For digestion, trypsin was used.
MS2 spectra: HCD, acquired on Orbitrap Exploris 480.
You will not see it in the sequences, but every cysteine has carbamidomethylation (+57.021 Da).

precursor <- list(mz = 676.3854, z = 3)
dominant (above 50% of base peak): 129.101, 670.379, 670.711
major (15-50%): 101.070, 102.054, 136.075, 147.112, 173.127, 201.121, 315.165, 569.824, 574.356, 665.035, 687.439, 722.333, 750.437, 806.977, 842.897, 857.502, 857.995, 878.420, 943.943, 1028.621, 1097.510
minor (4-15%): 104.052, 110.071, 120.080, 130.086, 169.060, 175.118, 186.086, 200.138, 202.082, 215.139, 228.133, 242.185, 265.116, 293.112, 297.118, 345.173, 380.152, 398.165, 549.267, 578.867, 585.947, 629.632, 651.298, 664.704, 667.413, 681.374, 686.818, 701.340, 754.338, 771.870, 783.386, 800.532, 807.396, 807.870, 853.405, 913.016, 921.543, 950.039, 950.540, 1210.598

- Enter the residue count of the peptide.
  It contains 18 residues.

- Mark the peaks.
  147.112 = y1; 574.356 = y5; 687.439 = y6; 800.532 = y7; 1028.621 = y9; 578.867 = y10^2; 750.437 = y13^2; 806.977 = y14^2; 857.502 = y15^2; 950.039 = y17^2; 186.086 = b2; 129.101 = y1-H2O; 130.086 = y1-NH3; 913.016 = y16-NH3^2; 169.060 = b2-NH3; 297.118 = b3-NH3; 398.165 = b4-NH3; 754.338 = b7-H2O; 853.405 = b8-H2O; 1097.510 = b10-NH3; 1210.598 = b11-NH3; 101.070 = a1; 670.379 = precursor-H2O^3; 670.711 = precursor-NH3^3; 215.139 = internal TL; 242.185 = internal LK; 102.054 = immonium E; 950.540 = y17^2+i

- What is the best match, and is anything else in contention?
  1. QGQTLDEVKDLLLGELKK - 99%

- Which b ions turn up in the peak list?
  b2.

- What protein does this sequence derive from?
  Insulinase family protein (DWZ95_09755, A0A415N9V2, Bacteroides intestinalis), residues 393 to 410; the same sequence is also encoded elsewhere (other genes: 4).

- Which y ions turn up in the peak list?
  y1, y5, y6, y7, y9, y10, y13, y14, y15 and y17.